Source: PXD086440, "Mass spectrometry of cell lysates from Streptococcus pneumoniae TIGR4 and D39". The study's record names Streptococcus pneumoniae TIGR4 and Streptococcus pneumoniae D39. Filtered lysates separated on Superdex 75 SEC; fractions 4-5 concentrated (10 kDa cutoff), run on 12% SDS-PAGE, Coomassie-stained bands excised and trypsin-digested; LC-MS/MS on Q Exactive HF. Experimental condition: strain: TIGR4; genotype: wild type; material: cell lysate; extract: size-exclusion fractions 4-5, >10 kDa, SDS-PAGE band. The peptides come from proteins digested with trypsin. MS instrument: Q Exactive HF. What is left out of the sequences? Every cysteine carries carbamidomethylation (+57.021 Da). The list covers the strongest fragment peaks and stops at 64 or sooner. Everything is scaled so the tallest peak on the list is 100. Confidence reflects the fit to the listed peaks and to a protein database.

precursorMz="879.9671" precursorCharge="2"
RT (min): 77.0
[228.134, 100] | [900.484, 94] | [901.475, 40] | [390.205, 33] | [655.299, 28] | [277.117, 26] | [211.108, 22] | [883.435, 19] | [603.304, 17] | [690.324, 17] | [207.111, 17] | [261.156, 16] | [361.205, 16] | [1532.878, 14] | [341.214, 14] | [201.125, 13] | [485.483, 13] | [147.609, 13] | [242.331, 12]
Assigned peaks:
- y3, 361.205
- y5, 603.304
- y6, 690.324
- y8, 900.484
- b2, 228.134
- b3, 341.214
- y8-NH3, 883.435
- b2-NH3, 211.108
- int. IF, 261.156
- int. FE, 277.117
- int. PLSNQD, 655.299
What it could be:
1. VQIFELEPLSNQDVK 0.90
Modified residues: none
Elemental formula: C79H127N19O26
Theoretical neutral mass: 1757.9200 Da
Mass error: -0.2 ppm
Bond coverage: 6 of 14
Protein: Replication-associated recombination protein A (SPD_1580, A0A0H2ZP67)
Residues: 142-156
Neutral mass: 1757.920 Da
Order not shown by the fragments: V1-Q2, F4-E7, P8-L9, N11-Q12, D13-K15